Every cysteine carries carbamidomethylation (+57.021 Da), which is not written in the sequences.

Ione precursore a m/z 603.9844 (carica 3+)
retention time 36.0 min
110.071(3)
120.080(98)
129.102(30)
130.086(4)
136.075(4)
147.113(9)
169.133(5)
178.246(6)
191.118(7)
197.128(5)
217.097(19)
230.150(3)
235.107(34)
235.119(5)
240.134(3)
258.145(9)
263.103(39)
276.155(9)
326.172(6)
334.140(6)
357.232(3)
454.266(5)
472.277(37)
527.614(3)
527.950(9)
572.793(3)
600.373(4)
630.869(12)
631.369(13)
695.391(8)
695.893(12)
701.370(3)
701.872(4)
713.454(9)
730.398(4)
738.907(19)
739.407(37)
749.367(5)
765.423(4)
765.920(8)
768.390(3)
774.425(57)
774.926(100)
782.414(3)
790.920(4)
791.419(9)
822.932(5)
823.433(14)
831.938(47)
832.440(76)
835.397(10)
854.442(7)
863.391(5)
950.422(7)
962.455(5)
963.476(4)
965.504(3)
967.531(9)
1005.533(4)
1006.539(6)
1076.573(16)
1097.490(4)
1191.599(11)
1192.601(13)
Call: FDASEIRYDLKPVEK
ID confidence: 99%
Close rivals: none found
Molecular formula: C82H128N20O26
Theoretical neutral mass: 1808.9309 Da
Share of listed intensity explained: 74%
Cleavages seen: 10 of 14
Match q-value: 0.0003
Measured neutral mass: 1808.931 Da
Ions assigned: y(1)+ (147.113) | y(2)+ (276.155) | y(4)+ (472.277) | y(5)+ (600.373) | y(6)+ (713.454) | y(6)++ (357.232) | y(10)++ (630.869) | y(11)++ (695.391) | y(12)++ (738.907) | y(13)++ (774.425) | y(14)++ (831.938) | b(2)+ (263.103) | b(3)+ (334.140) | b(9)+ (1097.490) | y(1)-H2O+ (129.102) | y(1)-NH3+ (130.086) | y(2)-H2O+ (258.145) | y(4)-H2O+ (454.266) | y(12)-NH3++ (730.398) | y(13)-H2O++ (765.423) | y(14)-H2O++ (822.932) | y(14)-NH3++ (823.433) | a(2)+ (235.107) | internal-PV-CO (169.133) | internal-PV (197.128) | internal-PVE (326.172) | F immonium (120.080) | Y immonium (136.075) | y(10)++ isotope (631.369) | y(11)++ isotope (695.893) | y(13)++ isotope (774.926) | y(14)++ isotope (832.440)

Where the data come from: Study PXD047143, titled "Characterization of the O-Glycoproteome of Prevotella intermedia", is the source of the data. Sample origin: Prevotella intermedia ATCC 25611 = DSM 20706. Sample conditions: strain: ATCC 25611. Enzymatic digestion was performed using trypsin. What were the spectra measured on? Orbitrap Fusion Lumos.